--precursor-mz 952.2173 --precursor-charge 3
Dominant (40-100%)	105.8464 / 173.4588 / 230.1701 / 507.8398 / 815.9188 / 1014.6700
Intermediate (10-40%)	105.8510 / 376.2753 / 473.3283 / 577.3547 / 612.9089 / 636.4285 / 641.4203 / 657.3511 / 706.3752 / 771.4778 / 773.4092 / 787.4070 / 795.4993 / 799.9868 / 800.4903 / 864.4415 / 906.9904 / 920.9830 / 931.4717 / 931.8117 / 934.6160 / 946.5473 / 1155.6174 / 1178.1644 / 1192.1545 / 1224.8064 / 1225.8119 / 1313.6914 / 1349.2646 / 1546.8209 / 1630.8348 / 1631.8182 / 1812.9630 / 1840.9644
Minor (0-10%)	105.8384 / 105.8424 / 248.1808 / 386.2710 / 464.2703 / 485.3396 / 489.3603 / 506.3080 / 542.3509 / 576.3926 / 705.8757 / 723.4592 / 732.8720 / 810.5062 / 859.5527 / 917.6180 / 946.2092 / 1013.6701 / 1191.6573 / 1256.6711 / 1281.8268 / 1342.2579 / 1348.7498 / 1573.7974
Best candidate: (tmt)-RVPVEESETGPYGPIPSK(tmt)PK(tmt)
Assignment confidence: 0.99
Could also be: none found
PTMs: a TMT 6/10/11-plex tag on the N-terminus, a TMT 6/10/11-plex tag on K18 and a TMT 6/10/11-plex tag on K20; Theoretical neutral mass: 2853.6209 Da; Cleavages seen: 14 of 19; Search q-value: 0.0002
Annotated peaks:
intact tag 230.17
y1 376.28
b1 386.27
y2 473.33
b2 485.34
y5++ 507.84
int PSK(tmt) 542.35
y7++ 612.91
y8++ 641.42
b10++ 657.35
b11++ 705.88
b11++ M+1 706.38
y10++ 771.48
b12++ 787.41
y11++ 799.99
y11++ M+1 800.49
b5 810.51
b13++ 815.92
b14++ 864.44
y4 917.62
b15++ 920.98
parent-H2O+++ 946.21
parent-NH3+++ 946.55
y5 1014.67
b8 1155.62
b18++ 1191.66
b18++ M+1 1192.15
y7 1224.81
y7 M+1 1225.81
b9 1256.67
y8 1281.83
b10 1313.69
b12 1573.80
b13 1630.83
a15 1812.96
b15 1840.96

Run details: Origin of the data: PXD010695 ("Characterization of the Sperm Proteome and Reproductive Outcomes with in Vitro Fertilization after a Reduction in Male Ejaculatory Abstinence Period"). The sample was sourced from Homo sapiens. Experimental condition: material: sperm from semen; clinical group: normal. Cleavage enzyme: trypsin. Peptides were fragmented with HCD and the spectra were recorded on Orbitrap Fusion.